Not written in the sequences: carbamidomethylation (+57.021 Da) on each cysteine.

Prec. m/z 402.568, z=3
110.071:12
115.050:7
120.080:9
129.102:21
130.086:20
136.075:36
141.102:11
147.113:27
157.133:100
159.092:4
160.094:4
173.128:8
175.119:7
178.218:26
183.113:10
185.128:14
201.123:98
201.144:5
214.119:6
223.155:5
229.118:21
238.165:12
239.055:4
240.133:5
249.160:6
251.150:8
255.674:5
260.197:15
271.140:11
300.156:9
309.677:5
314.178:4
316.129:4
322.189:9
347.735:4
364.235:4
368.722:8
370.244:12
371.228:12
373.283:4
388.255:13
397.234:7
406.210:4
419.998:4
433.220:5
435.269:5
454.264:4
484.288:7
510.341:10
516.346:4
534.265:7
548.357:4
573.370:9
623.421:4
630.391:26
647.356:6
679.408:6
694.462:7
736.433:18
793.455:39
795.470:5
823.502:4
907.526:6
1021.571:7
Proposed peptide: AIDLYK(+114.04)QLK
Match confidence: 0.99
Modifications: a diglycine remnant of ubiquitin on K6
Elemental formula: C55H92N14O16
Calculated monoisotopic mass: 1204.6816 Da
Cleavages seen: 7 of 8
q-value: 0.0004
From protein: Inhibitor of nuclear factor kappa-B kinase subunit alpha (CHUK, O15111)
Location: 564-572
Measured neutral mass: 1204.682 Da
Annotation:
  157.133 a2
  201.123 ID-CO internal
  793.455 y5
  136.075 imm(Y)
  147.113 y1
  630.391 y4
  129.102 y1-H2O
  229.118 ID internal
  130.086 y1-NH3
  260.197 y2
  185.128 b2
  388.255 y3
  371.228 y3-NH3
  370.244 y3-H2O
  300.156 b3
  534.265 YK(+114.04)Q internal
  397.234 y5²⁺
  1021.571 y7
  484.288 K(+114.04)QL internal
  406.210 YK(+114.04) internal

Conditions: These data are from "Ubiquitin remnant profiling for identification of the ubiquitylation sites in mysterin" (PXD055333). The specimen is from Homo sapiens. Recorded for this sample: strain: HEK293T; material: cells; genotype: mysterin RING finger mutant (H4014N) overexpression; extract: K-ε-GG ubiquitin remnant peptide enrichment. Proteolytic enzyme: trypsin. Acquired on Orbitrap Fusion Lumos with HCD.